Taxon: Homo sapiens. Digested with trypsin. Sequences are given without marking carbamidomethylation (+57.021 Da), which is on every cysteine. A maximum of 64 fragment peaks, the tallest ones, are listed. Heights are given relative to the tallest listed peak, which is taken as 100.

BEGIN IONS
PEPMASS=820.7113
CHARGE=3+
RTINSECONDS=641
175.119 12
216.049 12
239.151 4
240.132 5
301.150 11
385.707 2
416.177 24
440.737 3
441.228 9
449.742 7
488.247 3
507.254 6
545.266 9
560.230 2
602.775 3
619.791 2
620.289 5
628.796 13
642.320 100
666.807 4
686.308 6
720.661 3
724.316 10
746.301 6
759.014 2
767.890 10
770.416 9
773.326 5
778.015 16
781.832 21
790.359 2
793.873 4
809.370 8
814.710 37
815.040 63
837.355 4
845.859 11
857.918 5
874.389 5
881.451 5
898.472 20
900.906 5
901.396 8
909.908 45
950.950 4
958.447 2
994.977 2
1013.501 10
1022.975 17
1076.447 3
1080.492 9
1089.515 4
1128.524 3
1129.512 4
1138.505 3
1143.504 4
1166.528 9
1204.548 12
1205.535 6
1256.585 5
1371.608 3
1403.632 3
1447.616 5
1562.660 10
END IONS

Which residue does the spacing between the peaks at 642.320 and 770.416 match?
With a residue mass of 128.095, lysine (K) matches the gap of 128.096.

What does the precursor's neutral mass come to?
2459.112 Da, found by subtracting 1.00728 from the m/z and multiplying the difference by 3.

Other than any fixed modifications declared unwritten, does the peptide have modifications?
None.

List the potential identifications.
KGDDGSGEKSKDQDDQKPGPSER
Estimated probability: 99%

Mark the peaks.
642.32 [y6], 815.04 [parent-NH3+++], 909.91 [b17++], 814.71 [parent-H2O+++], 416.18 [b4], 781.83 [b15++], 898.47 [y8], 1022.98 [y19++], 778.02 [y22+++], 628.80 [y11++], 1204.55 [b12], 175.12 [y1], 845.86 [b16++], 301.15 [b3], 1562.66 [b15], 1013.50 [y9], 724.32 [b14++], 545.27 [y5], 441.23 [y8-NH3++], 770.42 [y7], 1166.53 [y22++], 1080.49 [y20++], 901.40 [b17-NH3++], 449.74 [y8++], 507.25 [y9++], 746.30 [b8], 686.31 [y12++], 900.91 [b17-H2O++], 857.92 [y15++], 620.29 [y11-NH3++], 874.39 [b9], 1447.62 [b14], 1256.59 [y11], 773.33 [b15-NH3++], 881.45 [y8-NH3], 837.36 [b16-NH3++], 793.87 [y14++], 950.95 [y17++], 1143.50 [b22++], 1089.52 [b11], 666.81 [b13++], 602.78 [b12++], 440.74 [y8-H2O++], 488.25 [y4], 1128.52 [y10], 1371.61 [y12], 720.66 [y20+++], 958.45 [b18++], 619.79 [y11-H2O++], 385.71 [y7++], 560.23 [b6]